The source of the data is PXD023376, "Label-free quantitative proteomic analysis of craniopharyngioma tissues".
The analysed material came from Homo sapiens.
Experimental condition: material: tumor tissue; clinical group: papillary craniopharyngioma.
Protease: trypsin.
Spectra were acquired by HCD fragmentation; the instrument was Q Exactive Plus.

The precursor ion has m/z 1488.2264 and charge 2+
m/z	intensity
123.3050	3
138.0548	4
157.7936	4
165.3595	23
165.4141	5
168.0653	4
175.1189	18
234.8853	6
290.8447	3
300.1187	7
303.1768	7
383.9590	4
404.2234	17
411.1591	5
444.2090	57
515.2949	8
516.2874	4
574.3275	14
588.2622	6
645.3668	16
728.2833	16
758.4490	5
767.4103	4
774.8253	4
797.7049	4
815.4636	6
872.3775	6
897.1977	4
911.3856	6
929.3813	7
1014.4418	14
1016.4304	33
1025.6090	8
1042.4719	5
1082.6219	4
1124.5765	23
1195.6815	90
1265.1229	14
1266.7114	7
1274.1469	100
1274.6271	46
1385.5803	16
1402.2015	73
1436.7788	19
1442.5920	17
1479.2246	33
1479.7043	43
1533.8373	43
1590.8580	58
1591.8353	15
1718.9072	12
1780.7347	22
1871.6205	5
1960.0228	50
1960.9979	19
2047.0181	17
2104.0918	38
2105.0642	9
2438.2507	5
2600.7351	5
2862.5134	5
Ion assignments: none
Call: not identified